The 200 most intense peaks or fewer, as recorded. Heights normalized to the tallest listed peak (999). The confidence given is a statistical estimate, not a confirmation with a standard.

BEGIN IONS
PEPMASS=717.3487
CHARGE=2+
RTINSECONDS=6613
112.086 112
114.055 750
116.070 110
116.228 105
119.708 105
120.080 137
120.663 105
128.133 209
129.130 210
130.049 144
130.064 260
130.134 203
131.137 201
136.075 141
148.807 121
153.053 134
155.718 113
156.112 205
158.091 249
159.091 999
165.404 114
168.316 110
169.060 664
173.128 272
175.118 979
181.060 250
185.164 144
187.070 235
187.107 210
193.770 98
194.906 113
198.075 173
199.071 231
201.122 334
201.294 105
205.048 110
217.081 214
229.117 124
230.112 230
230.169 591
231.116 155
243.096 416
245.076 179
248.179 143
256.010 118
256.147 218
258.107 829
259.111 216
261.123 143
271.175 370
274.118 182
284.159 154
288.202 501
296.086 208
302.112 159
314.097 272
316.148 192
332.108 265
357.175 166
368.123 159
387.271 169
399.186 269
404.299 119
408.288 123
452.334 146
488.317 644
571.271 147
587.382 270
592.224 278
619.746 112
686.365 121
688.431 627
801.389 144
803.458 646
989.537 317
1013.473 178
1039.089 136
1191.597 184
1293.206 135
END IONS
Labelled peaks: 175.118 = y1, 288.202 = y2, 387.271 = y3, 488.317 = y4, 587.382 = y5, 688.431 = y6, 803.458 = y7, 989.537 = y8, 1191.597 = y10, 114.055 = b1, 243.096 = b2, 158.091 = y1-NH3, 271.175 = y2-NH3, 314.097 = int ESD-H2O, 316.148 = int DTV, 332.108 = int ESD, 112.086 = imm(R-NH3), 159.091 = imm(W), 128.133 = tag reporter, 129.130 = tag reporter, 130.134 = tag reporter, 131.137 = tag reporter
Candidates:
- [+42.0106]-AESDWDTVTVLR 0.99
Mods: acetylation on the N-terminus
Chemical formula: C62H96N16O23
Calculated monoisotopic mass: 1432.6834 Da
Mass error: -0.4 ppm
Bond coverage: 10 of 11
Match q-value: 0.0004
Organism: Homo sapiens
Residues the ladder does not order: S3-D4

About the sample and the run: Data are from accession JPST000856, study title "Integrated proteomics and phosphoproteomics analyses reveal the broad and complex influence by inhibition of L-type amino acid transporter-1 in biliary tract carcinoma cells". The specimen is from Homo sapiens. Sample conditions: strain: KKU-100; material: biliary tract cancer cells; extract: whole proteome. enzyme=trypsin. Measured on Q Exactive.